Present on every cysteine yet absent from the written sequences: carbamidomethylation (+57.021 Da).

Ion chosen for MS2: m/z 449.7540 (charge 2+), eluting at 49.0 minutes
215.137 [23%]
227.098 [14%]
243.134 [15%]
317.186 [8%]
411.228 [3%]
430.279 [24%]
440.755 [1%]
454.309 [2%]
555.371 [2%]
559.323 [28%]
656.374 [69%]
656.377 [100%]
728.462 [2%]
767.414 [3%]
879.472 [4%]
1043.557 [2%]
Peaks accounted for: 430.279 -> y4; 559.323 -> y5; 656.374 -> y6; 243.134 -> b2; 767.414 -> y7-H2O; 215.137 -> a2; 440.755 -> precursor-H2O 2+
Candidate: LEPEIAAR
ID confidence: 0.90
Next best: none in contention
Molecular formula: C39H67N11O13 | Precursor error: +1.6 ppm | Backbone bonds with an ion: 3 of 7 | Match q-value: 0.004 | Order taken from the database: L1-E2, I5-R8

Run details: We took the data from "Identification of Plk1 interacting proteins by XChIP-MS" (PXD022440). The sample was prepared from Xenopus laevis. The sample: material: chromatin immunoprecipitate from sperm nuclei replicated in egg extract; extract: formaldehyde cross-linked chromatin immunoprecipitation, in-gel tryptic digest. Digest: trypsin. Instrument of acquisition: TripleTOF 4600.